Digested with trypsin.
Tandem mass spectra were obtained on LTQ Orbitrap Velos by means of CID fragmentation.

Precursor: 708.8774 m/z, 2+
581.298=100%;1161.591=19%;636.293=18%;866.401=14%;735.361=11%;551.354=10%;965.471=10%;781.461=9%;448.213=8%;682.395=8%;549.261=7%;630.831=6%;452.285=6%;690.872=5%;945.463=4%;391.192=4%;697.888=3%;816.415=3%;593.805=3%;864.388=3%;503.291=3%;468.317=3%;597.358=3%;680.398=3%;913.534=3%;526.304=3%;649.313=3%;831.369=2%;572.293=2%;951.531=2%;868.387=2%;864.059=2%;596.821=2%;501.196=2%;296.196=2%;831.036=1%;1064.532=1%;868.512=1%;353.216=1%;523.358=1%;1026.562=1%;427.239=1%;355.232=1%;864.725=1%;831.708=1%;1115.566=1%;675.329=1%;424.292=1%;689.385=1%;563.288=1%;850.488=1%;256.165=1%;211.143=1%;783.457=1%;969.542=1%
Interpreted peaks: 391.192 [y3], 448.213 [y4], 549.261 [y5], 636.293 [y6], 735.361 [y7], 866.401 [y8], 965.471 [y9], 1064.532 [y10], 1161.591 [y11], 581.298 [y11(2+)], 630.831 [y12(2+)], 256.165 [b3], 353.216 [b4], 452.285 [b5], 551.354 [b6], 682.395 [b7], 781.461 [b8], 969.542 [b10], 1026.562 [b11], 572.293 [y11-18(2+)], 850.488 [b9-18], 951.531 [b10-18], 424.292 [a5], 523.358 [a6], 296.196 [VPV internal], 427.239 [PVVM internal], 526.304 [PVVMV internal]
Leading candidate: VGVPVVMVSTGSER
Match confidence: very high
Mods: none; Elemental formula: C60H105N17O20S; Matched intensity: 79%